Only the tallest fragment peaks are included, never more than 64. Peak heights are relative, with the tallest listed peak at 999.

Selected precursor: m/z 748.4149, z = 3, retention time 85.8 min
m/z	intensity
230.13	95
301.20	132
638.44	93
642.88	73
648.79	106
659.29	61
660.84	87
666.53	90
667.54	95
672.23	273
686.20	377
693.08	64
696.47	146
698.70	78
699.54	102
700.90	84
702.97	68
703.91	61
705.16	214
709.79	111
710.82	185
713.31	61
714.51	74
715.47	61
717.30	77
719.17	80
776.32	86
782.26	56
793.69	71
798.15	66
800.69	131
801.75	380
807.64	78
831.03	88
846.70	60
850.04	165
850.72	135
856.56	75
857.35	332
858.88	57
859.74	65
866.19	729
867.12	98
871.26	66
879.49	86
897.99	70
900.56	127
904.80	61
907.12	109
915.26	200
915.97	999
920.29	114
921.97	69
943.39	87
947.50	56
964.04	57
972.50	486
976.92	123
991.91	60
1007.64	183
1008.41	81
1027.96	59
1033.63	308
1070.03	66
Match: DNALVEHFIQEFKRKQKI, probability 99%
Formula: C102H163N29O28
Monoisotopic mass: 2242.2222 Da
Precursor error: +0.3 ppm
Share of listed intensity explained: 39%
From protein: Ribosome-associated molecular chaperone sks2 (sks2, Q10284)
Organism: Schizosaccharomyces pombe
Interpreted peaks: 915.97 y14++ | 866.19 y13++ | 972.50 y15++ | 801.75 y12++ | 672.23 y16+++ or y5 | 1007.64 y16++ | 301.20 b3 | 800.69 y6 | 648.79 b11++ or y15+++ | 230.13 b2 | 947.50 y7

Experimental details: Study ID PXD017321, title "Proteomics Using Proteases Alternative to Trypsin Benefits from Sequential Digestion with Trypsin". Species sampled: Schizosaccharomyces pombe OY26. Sample details: strain: oy26; material: whole cell lysate; extract: in-gel digest with AspN. enzyme=Asp-N. Fragmentation was carried out by CID, with LTQ Orbitrap Elite as the instrument. Expect fragment mass errors of up to 0.5 m/z.